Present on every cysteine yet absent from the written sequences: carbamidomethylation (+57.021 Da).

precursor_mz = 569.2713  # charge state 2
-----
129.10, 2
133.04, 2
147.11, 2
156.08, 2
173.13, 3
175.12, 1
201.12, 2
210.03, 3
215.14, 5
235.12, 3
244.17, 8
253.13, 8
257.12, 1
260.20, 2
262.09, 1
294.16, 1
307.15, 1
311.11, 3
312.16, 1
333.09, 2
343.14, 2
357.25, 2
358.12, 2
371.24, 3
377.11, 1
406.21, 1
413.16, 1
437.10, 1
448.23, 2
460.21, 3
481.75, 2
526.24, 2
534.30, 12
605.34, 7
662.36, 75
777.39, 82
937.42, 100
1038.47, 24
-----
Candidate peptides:
#1 VTCDGAYRPV | 99%
PTMs: only the fixed ones
Molecular formula: C48H76N14O16S
Monoisotopic mass: 1136.5284 Da
Precursor error: -0.3 ppm
Bonds covered: 8 of 9
From protein: Agrin (AGRN, O00468)
Precursor neutral mass: 1136.528 Da
Cleavage: one end was not made by the enzyme
Order not fixed by the main ion series: P9-V10
Annotation:
-----
129.10, 2 "unassigned"
133.04, 2 "immonium C(cam)"
147.11, 2 "unassigned"
156.08, 2 "unassigned"
173.13, 3 "a2"
175.12, 1 "unassigned"
201.12, 2 "b2"
210.03, 3 "unassigned"
215.14, 5 "y2"
235.12, 3 "unassigned"
244.17, 8 "unassigned"
253.13, 8 "unassigned"
257.12, 1 "unassigned"
260.20, 2 "unassigned"
262.09, 1 "int. TC"
294.16, 1 "unassigned"
307.15, 1 "unassigned"
311.11, 3 "unassigned"
312.16, 1 "unassigned"
333.09, 2 "int. CDG"
343.14, 2 "b3-H2O"
357.25, 2 "unassigned"
358.12, 2 "unassigned"
371.24, 3 "y3"
377.11, 1 "int. TCD"
406.21, 1 "unassigned"
413.16, 1 "unassigned"
437.10, 1 "unassigned"
448.23, 2 "int. GAYR"
460.21, 3 "y8-H2O++"
481.75, 2 "unassigned"
526.24, 2 "unassigned"
534.30, 12 "y4"
605.34, 7 "y5"
662.36, 75 "y6"
777.39, 82 "y7"
937.42, 100 "y8"
1038.47, 24 "y9"
-----

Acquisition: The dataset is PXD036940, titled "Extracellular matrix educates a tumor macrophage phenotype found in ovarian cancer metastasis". The origin of the sample is Homo sapiens. Conditions of this sample: clinical group: ovarian cancer metastasis; extract: ECM enrichment, urea solubilization, trypsin digest. Proteolytic enzyme: trypsin. Tandem mass spectra were obtained on Q Exactive.